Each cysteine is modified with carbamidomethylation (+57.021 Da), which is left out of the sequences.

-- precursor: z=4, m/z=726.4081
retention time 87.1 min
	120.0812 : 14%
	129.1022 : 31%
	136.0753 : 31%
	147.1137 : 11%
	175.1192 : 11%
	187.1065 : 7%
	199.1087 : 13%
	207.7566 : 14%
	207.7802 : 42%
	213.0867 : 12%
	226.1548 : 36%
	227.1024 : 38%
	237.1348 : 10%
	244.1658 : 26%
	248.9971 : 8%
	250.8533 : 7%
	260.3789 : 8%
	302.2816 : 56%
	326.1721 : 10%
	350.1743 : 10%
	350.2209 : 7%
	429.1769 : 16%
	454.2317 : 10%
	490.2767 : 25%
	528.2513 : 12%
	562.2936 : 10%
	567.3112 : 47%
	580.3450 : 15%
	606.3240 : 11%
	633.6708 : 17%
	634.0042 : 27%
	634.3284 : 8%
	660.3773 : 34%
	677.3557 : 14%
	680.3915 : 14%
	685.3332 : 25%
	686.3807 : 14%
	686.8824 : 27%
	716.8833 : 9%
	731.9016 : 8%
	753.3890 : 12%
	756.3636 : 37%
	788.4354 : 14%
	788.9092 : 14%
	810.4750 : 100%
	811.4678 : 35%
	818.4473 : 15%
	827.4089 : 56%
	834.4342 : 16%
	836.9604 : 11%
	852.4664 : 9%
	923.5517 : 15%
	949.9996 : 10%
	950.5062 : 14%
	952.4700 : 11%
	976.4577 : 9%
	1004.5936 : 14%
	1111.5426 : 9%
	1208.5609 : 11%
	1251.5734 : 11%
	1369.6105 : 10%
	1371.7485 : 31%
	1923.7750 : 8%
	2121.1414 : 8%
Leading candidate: LPEVQLPKVPEMAVPDVHLPEVQLPK
Est. probability: 0.90
Modified residues: none | Theoretical neutral mass: 2901.6038 Da | Share of listed intensity explained: 38% | Backbone bonds with an ion: 11 of 25 | Precursor neutral mass: 2901.603 Da | Order taken from the database: L1-Q5, P7-V9, P10-E11, M12-A13, P15-D16, V17-H18, P20-L24
Peaks accounted for:
* 810.4750 = y7
* 567.3112 = b5
* 226.1548 = y2-18
* 1371.7485 = y12
* 129.1022 = y1-18
* 634.0042 = y17^3+i
* 244.1658 = y2
* 633.6708 = y17^3
* 429.1769 = int PEMA
* 923.5517 = y8
* 580.3450 = y10^2
* 950.5062 = y17^2+i
* 686.3807 = y12^2
* 680.3915 = b6
* 836.9604 = y15^2
* 147.1137 = y1
* 949.9996 = y17^2
* 326.1721 = int PEV
* 562.2936 = int PDVHL
* 716.8833 = b13^2

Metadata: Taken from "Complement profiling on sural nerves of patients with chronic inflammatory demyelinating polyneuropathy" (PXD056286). Sample: Homo sapiens. Sample conditions: material: sural nerve. Protein cleavage by trypsin. Fragmentation by HCD; spectra measured on Q Exactive HF.